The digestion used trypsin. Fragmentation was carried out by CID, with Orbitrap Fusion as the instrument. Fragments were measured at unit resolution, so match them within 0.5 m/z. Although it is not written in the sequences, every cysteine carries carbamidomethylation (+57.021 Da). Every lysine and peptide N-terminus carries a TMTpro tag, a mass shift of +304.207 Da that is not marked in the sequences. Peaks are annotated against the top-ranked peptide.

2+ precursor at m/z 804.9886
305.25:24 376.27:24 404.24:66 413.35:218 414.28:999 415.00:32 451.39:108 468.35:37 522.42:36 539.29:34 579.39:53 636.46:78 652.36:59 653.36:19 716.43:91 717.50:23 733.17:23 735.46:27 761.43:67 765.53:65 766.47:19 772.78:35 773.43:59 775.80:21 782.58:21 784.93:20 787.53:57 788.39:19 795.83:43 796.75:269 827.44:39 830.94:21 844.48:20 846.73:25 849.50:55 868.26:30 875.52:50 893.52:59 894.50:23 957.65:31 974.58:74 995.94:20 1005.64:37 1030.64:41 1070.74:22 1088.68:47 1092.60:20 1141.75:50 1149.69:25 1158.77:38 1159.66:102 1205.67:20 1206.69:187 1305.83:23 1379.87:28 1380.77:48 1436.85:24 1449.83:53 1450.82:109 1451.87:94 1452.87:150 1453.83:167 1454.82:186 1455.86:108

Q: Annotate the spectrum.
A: 451.39 (y1); 468.35 (b1); 539.29 (b2); 579.39 (y2); 652.36 (b3); 653.36 (b3+i); 716.43 (y3); 717.50 (y3+i); 765.53 (b4); 766.47 (b4+i); 796.75 (parent-NH3(2+)); 827.44 (y4-NH3); 844.48 (y4); 875.52 (b5-H2O); 893.52 (b5); 894.50 (b5+i); 957.65 (y5); 1030.64 (b6); 1070.74 (y6); 1158.77 (b7)

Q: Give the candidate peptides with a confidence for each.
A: YALIQHQK, high

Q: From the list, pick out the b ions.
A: b1, b2, b3, b4, b5, b6 and b7.

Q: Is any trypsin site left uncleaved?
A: No.